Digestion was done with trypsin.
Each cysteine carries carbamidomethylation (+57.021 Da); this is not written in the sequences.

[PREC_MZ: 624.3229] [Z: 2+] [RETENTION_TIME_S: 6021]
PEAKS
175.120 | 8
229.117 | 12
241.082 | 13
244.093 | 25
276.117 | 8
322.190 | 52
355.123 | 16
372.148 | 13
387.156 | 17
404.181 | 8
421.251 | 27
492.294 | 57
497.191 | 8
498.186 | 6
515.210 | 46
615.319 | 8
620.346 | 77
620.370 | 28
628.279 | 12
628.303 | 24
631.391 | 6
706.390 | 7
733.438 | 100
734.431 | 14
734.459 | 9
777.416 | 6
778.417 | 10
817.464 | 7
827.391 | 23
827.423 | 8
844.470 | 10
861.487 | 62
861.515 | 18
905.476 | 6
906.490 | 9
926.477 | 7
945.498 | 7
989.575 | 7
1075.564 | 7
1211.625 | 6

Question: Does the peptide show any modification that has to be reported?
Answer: Yes. The peptide carries the following: acetylation on the N-terminus.

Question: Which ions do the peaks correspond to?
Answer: y1 = 175.120, b2-H2O = 241.082, DQ internal = 244.093, y2 = 322.190, b3 = 387.156, y3 = 421.251, y4 = 492.294, b4-H2O = 497.191, b4-NH3 = 498.186, b4 = 515.210, precursor-H2O 2+ = 615.319, y5 = 620.346, b5 = 628.303, y6 = 733.438, b7 = 827.391, y7-NH3 = 844.470, y7 = 861.487

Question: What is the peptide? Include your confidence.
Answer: (ac)-TDQQLQAVFR
Match confidence: 0.99
Also possible: -

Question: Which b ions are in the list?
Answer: b3, b4, b5 and b7.